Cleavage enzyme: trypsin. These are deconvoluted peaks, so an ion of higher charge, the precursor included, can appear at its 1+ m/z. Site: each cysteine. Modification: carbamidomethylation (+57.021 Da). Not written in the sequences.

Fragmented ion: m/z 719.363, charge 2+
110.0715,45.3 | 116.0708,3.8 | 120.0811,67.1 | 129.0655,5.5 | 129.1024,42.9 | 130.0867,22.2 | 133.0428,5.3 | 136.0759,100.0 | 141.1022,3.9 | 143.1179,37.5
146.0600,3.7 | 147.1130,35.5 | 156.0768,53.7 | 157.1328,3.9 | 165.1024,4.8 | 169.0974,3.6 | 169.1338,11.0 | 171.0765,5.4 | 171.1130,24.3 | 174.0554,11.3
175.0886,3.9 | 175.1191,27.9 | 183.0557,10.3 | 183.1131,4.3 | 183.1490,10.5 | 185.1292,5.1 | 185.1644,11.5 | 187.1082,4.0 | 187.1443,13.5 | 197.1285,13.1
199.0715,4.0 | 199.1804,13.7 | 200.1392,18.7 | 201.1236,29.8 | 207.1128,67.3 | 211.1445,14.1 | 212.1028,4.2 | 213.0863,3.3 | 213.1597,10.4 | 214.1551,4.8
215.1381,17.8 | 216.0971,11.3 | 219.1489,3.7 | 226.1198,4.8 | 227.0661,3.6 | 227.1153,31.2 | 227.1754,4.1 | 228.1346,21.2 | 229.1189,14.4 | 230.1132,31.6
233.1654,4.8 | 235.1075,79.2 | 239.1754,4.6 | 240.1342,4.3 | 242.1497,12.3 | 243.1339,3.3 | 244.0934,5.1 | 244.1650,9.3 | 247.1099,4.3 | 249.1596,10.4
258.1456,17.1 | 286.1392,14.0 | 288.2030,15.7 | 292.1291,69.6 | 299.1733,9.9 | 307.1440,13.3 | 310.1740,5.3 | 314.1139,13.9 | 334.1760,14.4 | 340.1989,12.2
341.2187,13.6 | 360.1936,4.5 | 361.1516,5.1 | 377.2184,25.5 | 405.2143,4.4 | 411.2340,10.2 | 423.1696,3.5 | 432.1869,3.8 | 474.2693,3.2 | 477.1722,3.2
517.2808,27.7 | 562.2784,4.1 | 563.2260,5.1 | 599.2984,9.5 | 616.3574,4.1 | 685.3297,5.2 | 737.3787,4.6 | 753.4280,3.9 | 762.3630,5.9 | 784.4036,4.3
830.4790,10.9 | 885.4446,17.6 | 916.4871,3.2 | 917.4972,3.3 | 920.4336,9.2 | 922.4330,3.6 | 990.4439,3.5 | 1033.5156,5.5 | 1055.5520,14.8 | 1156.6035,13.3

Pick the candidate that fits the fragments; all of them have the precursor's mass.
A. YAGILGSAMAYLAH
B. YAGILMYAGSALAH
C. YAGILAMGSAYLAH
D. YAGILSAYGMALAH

YAGILSAYGMALAH, labeled D.

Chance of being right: 99%
Fragment ions: {"imm H": 110.0715, "imm Y": 136.0759, "y1+": 156.0768, "a2+": 207.1128, "y2+": 227.1153, "b2+": 235.1075, "int. AGI": 242.1497, "b3+": 292.1291, "y3+": 340.1989, "a4+": 377.2184, "b4+": 405.2143, "y4+": 411.2340, "int. AYGM": 423.1696, "y6+": 599.2984, "y7+": 762.3630, "y9+": 920.4336, "y10+": 1033.5156}